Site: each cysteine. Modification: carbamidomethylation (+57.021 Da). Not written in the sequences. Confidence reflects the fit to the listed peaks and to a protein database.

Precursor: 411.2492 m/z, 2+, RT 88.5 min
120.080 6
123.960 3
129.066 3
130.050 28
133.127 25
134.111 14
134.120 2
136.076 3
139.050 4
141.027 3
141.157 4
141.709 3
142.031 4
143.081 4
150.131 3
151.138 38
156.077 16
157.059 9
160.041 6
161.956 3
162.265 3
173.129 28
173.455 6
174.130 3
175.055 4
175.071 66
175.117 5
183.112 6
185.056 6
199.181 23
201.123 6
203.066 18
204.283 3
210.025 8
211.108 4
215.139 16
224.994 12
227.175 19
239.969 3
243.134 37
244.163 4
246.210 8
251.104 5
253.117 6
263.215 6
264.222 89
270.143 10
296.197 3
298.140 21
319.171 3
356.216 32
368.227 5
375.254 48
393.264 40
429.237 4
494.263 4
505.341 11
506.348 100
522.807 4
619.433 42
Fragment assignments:
mz,ion
151.138,y1 +K(+4)
264.222,y2 +L
393.264,y3 +E
506.348,y4 +I
619.433,y5 +L
203.066,b2 +DS
429.237,b4 +LI
133.127,y1-18
134.111,y1-17
246.210,y2-18
375.254,y3-18
185.056,b2-18
298.140,b3-18
175.071,a2
173.129,int(SL-28)
183.112,int(SL-18)
199.181,int(LI-28)
201.123,int(SL)
215.139,int(IE-28)
227.175,int(LI)
243.134,int(IE)
356.216,int(LIE)
174.130,int(SL-28) 13C
Proposed sequence: DSLIELK(+4)
ID confidence: 99%
Runners-up: none in contention
Mods: a SILAC label on K7
Elemental formula: C36H60[2H]4N8O13
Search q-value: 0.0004
Taxon: Homo sapiens
Stretches of unproven order: D1-S2

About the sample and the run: Species: Homo sapiens. Sample details: strain: HEK293T; material: cells; extract: FLAG pull-down of PP7-tagged RNA. For digestion, trypsin was used. Spectra from Orbitrap Fusion, fragmentation method HCD.